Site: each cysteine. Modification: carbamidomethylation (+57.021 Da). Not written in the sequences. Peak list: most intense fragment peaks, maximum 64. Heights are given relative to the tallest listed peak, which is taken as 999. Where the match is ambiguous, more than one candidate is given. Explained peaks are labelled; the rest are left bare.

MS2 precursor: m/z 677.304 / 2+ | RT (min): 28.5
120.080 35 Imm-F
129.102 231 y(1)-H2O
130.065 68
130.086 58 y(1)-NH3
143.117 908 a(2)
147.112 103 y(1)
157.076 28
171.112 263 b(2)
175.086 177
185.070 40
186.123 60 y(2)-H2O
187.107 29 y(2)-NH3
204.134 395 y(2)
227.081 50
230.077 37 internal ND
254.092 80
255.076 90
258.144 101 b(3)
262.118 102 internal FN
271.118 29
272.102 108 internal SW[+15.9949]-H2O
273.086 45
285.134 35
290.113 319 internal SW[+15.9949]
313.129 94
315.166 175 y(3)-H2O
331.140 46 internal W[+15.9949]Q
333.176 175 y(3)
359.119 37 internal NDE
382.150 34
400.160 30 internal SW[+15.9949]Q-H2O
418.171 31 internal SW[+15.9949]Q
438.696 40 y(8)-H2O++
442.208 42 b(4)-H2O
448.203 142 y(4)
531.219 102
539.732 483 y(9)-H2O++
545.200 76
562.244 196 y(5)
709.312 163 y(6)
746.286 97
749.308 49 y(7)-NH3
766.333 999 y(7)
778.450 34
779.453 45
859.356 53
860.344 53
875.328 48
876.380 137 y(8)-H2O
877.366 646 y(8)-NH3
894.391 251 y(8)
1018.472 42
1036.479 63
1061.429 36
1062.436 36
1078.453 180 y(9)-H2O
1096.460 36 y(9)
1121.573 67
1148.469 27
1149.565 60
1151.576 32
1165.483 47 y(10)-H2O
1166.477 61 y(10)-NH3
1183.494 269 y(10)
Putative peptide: GISW[+15.9949]QGFNDEGK - 0.90
Molecular formula: C59H84N16O21; Theoretical neutral mass: 1352.5997 Da; Protein's organism: Flavobacterium johnsoniae; Measured neutral mass: 1352.593 Da

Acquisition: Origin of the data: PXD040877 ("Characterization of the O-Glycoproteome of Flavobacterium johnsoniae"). The sample under study is from Flavobacterium johnsoniae UW101. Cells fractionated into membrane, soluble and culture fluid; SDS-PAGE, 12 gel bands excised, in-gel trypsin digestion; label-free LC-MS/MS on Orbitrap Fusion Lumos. The enzyme used for digestion was trypsin. What were the spectra measured on? Orbitrap Fusion Lumos.